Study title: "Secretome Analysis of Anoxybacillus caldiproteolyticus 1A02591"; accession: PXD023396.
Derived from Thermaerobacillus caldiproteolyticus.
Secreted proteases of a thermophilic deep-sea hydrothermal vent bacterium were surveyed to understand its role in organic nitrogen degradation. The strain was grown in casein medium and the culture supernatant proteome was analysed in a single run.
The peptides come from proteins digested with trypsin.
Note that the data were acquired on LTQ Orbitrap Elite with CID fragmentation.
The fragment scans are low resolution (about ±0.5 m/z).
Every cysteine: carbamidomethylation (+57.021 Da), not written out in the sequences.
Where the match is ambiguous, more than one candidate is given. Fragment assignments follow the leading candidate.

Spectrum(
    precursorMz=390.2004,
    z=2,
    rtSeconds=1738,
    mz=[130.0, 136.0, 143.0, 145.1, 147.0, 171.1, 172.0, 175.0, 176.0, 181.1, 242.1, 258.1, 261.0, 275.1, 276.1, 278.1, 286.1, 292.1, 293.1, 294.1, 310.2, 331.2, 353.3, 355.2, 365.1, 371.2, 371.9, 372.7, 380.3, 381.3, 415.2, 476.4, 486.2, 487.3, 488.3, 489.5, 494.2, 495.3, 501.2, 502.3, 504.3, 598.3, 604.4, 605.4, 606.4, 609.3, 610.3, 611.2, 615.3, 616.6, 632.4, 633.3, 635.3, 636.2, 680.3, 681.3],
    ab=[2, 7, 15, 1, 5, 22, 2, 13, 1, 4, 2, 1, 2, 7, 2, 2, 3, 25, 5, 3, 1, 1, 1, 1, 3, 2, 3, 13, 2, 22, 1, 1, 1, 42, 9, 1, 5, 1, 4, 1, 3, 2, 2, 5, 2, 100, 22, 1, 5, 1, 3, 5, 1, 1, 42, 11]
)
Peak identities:
- 609.3: y(5)
- 680.3: y(6)
- 610.3: y(5) 13C
- 381.3: parent-H2O++
- 171.1: b(2)
- 143.0: a(2)
- 681.3: y(6) 13C
- 615.3: b(6)-H2O
- 494.2: y(4)
- 633.3: b(6)
- 147.0: y(1)
- 286.1: b(3)
- 365.1: y(3)
- 294.1: y(2)
- 495.3: y(4) 13C
Likeliest peptide: VADEAFK
Est. probability: 0.99
Could also be: none in contention
Elemental formula: C35H54N8O12; Monoisotopic mass: 778.3861 Da; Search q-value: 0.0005; From protein: 1-pyrroline-5-carboxylate dehydrogenase (rocA, A0A7V9ZA40); Location: 81-87; Precursor neutral mass: 778.386 Da; Stretches of unproven order: none